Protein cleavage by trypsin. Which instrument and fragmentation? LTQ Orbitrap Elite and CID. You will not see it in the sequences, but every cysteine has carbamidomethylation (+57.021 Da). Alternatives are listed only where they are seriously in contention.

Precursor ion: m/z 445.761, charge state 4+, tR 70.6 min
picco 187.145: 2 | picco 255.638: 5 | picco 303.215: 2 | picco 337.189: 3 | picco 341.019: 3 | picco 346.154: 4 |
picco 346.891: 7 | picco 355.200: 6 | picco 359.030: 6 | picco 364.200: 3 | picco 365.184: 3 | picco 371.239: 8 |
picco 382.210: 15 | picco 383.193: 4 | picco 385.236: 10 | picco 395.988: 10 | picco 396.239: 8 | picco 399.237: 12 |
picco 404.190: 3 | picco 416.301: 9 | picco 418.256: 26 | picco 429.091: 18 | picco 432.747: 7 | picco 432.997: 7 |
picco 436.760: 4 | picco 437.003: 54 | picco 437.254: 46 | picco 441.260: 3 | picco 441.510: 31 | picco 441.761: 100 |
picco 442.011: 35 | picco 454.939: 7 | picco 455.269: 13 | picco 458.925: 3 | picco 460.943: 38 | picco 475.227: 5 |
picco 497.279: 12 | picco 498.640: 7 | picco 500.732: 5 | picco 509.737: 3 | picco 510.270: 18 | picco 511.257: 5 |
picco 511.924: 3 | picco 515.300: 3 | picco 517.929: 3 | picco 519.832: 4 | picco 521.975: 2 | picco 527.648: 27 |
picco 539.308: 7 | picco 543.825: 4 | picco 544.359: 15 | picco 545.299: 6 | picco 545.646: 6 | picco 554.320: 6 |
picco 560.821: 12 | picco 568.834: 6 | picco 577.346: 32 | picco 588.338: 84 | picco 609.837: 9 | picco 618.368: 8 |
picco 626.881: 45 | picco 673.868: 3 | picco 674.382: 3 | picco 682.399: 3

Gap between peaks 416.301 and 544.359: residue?
A gap of 128.058 fits glutamine (Q), residue mass 128.059.

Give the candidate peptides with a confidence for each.
QASLQVDRLPQQIRK (0.99)

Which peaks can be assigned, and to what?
[(303.215, "y2"), (346.891, "y8^3"), (382.210, "b4-H2O"), (383.193, "b4-NH3"), (385.236, "y6^2"), (395.988, "y13^4"), (396.239, "y13^4 13C"), (416.301, "y3"), (418.256, "y10^3"), (441.260, "parent-H2O^4"), (441.510, "parent-NH3^4"), (460.943, "y11^3"), (497.279, "b9-H2O^2"), (498.640, "y12^3"), (510.270, "b5-H2O"), (511.257, "b5-NH3"), (519.832, "y8^2"), (527.648, "y13^3"), (544.359, "y4"), (568.834, "y9-NH3^2"), (577.346, "y9^2"), (609.837, "b11-H2O^2"), (618.368, "y10-NH3^2"), (626.881, "y10^2"), (673.868, "b12-H2O^2"), (682.399, "y11-NH3^2")]